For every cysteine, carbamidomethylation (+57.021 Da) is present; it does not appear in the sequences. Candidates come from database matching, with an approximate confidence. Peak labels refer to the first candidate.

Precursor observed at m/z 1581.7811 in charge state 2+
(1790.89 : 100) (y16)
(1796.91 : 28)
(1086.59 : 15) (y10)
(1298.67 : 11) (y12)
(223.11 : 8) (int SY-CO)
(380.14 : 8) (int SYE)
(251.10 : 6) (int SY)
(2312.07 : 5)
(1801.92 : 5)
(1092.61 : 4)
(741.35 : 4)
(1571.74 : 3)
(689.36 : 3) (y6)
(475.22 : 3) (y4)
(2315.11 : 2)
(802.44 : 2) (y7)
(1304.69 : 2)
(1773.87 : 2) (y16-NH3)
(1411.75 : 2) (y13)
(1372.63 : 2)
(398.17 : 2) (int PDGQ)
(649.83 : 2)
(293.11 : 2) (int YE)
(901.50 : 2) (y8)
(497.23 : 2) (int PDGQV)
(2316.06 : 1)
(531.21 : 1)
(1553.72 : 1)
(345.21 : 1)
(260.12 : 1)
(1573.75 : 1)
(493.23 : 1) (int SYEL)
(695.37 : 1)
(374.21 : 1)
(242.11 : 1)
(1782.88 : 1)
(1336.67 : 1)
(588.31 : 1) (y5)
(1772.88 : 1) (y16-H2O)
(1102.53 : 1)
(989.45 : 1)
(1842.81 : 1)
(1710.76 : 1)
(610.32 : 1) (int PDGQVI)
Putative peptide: EMVRAAASSSPERSYELPDGQVITIGNER
Match confidence: good, 90%
Molecular formula: C132H216N40O48S
Calculated mass: 3161.5411 Da
Precursor mass error: +2.1 ppm
Intensity explained: 69%
Backbone bonds with an ion: 9 of 28
Protein match: Beta-actin-like protein 2 (ACTBL2, Q562R1)
Position in protein: 227-255
Organism: Homo sapiens

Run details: Species sampled: Homo sapiens. Experimental condition: strain: HCA2-hTert; material: primary fibroblasts; genotype: ATG7 knockout; treatment: heavy SILAC labeling (13C6 Arg, 13C6 Lys); time: 2 days of labeling; medium: SILAC MEM with 15% dialyzed FBS; setting: confluent quiescent culture. Ion dissociation was performed by HCD.